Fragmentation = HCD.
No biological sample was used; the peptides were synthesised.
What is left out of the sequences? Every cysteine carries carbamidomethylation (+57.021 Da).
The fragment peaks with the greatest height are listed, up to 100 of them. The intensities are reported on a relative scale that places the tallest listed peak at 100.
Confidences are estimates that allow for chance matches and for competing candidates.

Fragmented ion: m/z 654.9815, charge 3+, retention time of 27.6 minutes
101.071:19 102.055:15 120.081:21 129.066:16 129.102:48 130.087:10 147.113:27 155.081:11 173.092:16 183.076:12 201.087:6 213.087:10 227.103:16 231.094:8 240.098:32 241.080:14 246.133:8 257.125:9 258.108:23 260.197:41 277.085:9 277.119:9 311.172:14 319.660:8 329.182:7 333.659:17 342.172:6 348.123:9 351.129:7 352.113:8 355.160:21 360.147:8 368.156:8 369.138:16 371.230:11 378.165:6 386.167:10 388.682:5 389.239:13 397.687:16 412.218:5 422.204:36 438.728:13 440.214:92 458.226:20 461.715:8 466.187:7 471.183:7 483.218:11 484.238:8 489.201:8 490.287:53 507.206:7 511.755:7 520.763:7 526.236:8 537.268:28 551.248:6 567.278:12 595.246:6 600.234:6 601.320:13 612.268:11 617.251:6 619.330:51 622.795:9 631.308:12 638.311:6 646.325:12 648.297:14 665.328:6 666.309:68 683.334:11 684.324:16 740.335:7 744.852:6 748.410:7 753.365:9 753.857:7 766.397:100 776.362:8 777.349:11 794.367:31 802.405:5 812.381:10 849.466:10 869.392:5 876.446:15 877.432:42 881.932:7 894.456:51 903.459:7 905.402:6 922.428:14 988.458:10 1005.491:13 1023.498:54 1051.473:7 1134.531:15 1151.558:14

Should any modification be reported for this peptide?
Modifications to report: none.

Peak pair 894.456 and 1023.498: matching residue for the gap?
The separation is 129.042, consistent with glutamate (E) at residue mass 129.043.

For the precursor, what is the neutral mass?
Applying (m/z − 1.00728) × 3 yields 1961.923 Da.

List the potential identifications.
#1 EAKEPEQQEQFETELK - 99%

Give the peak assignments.
101.07 → Q immonium
102.06 → a1
120.08 → F immonium
129.10 → y1-H2O
130.09 → y1-NH3
147.11 → y1
173.09 → a2
183.08 → b2-H2O
201.09 → b2
227.10 → internal EP
240.10 → internal EQ-H2O
257.13 → internal QQ
258.11 → internal EQ
260.20 → y2
277.12 → internal FE
311.17 → b3-H2O
329.18 → b3
333.66 → b6-H2O++
355.16 → internal PEQ
368.16 → internal EQQ-H2O
371.23 → y3-H2O
378.17 → internal FET
386.17 → internal EQQ
389.24 → y3
397.69 → b7-H2O++
438.73 → y7-H2O++
440.21 → b4-H2O
458.23 → b4
461.72 → b8-H2O++
483.22 → internal PEQQ
484.24 → internal KEPE
490.29 → y4
507.21 → internal FETE
526.24 → b9-H2O++
537.27 → b5-H2O
567.28 → y9-H2O++
601.32 → y5-H2O
619.33 → y5
631.31 → y10-H2O++
666.31 → b6-H2O
684.32 → b6
744.85 → y12-NH3++
753.37 → y12++
766.40 → y6
794.37 → b7-H2O
812.38 → b7
876.45 → y7-H2O
877.43 → y7-NH3
881.93 → y14++
894.46 → y7
922.43 → b8-H2O
1005.49 → y8-H2O
1023.50 → y8
1051.47 → b9-H2O
1134.53 → y9-NH3
1151.56 → y9